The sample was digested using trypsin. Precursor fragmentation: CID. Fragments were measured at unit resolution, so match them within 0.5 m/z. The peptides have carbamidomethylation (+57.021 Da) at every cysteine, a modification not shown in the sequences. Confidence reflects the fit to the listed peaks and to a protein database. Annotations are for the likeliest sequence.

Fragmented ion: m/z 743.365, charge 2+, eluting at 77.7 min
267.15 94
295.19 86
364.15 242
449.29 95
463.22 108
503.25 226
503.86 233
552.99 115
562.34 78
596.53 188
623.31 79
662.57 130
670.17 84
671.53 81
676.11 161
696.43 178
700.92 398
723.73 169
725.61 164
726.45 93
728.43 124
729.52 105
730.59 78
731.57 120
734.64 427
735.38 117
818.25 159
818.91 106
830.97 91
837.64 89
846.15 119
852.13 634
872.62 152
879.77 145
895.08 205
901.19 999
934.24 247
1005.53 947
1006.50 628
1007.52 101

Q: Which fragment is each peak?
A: y7+ (1005.53), y7+ M+1 (1006.50), parent-H2O++ (734.64), b3-H2O+ (364.15), y7++ (503.25), y9++ (596.53), y8++ (552.99), b4-H2O+ (463.22), y3+ (449.29), a2+ (267.15), b2+ (295.19), y10++ (670.17), y4+ (562.34)

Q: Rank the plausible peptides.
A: FFSVPCWLHHR [confident, 99%]

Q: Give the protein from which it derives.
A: Napsin-A (NAPSA, O96009), residues 111 to 121.